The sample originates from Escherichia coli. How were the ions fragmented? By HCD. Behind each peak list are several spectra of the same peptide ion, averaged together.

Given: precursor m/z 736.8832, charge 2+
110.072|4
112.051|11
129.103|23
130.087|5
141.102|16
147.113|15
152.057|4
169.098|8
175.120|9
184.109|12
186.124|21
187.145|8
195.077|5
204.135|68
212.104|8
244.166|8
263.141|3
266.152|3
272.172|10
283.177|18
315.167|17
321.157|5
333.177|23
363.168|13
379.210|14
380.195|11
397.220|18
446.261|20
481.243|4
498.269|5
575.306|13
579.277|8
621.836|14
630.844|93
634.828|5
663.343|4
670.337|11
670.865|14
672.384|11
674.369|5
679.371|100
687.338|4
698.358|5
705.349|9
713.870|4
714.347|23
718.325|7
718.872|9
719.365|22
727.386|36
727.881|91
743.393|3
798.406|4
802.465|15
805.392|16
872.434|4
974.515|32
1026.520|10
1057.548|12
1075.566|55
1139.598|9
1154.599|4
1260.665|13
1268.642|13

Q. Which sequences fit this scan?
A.
- NPK[Carboxymethyl]TGDKVELEGK (near certain, 99%)

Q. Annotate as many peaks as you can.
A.
y1-H2O	129.103
y1-NH3	130.087
y1	147.113
a2	184.109
y2-H2O	186.124
b2-NH3	195.077
y2	204.135
b2	212.104
y3-H2O	315.167
y3	333.177
b3-H2O	380.195
y4	446.261
b4-H2O	481.243
y5	575.306
y12-H2O++	670.865
y6	674.369
precursor-H2O++	727.881
y7	802.465
y9	974.515
y10-H2O	1057.548
y10	1075.566

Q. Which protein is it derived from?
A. Integration host factor subunit beta (ihfB, P0A6Y1), residues 63 to 75.

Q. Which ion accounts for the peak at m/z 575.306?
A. The annotation at m/z 575.306 is y5, which stands for the last 5 residues (ELEGK), charge 1+.

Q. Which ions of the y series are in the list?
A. y1, y2, y3, y4, y5, y6, y7, y9 and y10.